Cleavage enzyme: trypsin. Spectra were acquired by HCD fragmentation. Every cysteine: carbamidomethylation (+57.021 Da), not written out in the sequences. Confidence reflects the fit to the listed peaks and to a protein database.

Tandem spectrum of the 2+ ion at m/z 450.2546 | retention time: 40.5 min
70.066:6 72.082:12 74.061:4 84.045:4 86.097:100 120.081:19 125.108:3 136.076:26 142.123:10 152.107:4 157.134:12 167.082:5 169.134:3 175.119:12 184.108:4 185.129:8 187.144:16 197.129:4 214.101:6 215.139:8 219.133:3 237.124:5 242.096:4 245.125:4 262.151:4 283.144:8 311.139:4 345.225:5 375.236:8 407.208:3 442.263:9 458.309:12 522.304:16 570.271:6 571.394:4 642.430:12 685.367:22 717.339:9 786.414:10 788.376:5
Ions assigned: Imm-T at 74.06 | Imm-L/I at 86.10 | Imm-F at 120.08 | Imm-Y at 136.08 | y1 at 175.12 | a2 at 187.14 | b2-18 at 197.13 | b2 at 215.14 | y2-17 at 245.13 | y2 at 262.15 | int(YF-28) at 283.14 | int(YF) at 311.14 | y3 at 375.24 | y4 at 522.30 | y5 at 685.37 | y6 at 786.41
Top candidate: LTYFLSR
Estimated confidence: almost certain, 98%
Mods: none
Calculated mass: 898.4913 Da
Error: +3.8 ppm
Matched intensity: 63%
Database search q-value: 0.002
Measured neutral mass: 898.495 Da
Stretches of unproven order: none